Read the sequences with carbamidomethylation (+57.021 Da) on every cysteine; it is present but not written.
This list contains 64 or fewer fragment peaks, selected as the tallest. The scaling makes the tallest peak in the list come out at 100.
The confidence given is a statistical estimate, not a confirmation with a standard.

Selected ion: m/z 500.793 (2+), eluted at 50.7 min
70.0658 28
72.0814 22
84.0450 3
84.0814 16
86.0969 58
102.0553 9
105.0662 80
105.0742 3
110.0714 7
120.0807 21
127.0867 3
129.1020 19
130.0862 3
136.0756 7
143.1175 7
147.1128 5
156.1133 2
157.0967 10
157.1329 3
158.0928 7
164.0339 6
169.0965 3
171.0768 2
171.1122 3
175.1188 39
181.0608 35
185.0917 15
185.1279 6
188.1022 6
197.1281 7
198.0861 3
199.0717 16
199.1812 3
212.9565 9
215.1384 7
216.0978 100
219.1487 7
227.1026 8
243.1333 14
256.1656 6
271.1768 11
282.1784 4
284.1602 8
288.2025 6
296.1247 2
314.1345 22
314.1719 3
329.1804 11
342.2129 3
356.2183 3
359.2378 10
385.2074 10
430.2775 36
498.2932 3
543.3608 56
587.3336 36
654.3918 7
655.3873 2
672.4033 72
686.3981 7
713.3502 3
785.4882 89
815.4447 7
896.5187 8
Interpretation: SQLEIAAIR (almost certain)
Modifications: none | Elemental formula: C43H77N13O14 | Calculated monoisotopic mass: 999.5713 Da | Share of listed intensity explained: 59% | Bonds covered: 7 of 8 | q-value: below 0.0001 | Residues the ladder does not order: S1-Q2
Fragment ions: 84.0450 imm(E-H2O) | 86.0969 imm(L/I) | 102.0553 imm(E) | 157.1329 int IA-CO | 158.0928 y1-NH3 | 175.1188 y1 | 185.1279 int IA | 188.1022 a2 | 198.0861 b2-H2O | 199.0717 b2-NH3 | 215.1384 int LE-CO | 216.0978 b2 | 243.1333 int LE | 256.1656 int IAA | 271.1768 y2-NH3 | 288.2025 y2 | 314.1719 int EIA | 329.1804 b3 | 342.2129 y3-NH3 | 356.2183 int LEI | 359.2378 y3 | 385.2074 int EIAA | 430.2775 y4 | 543.3608 y5 | 654.3918 y6-H2O | 672.4033 y6 | 785.4882 y7 | 896.5187 y8-NH3

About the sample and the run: Sampled organism(s): Dreissena polymorpha. Enzyme: trypsin. MS used: Q Exactive.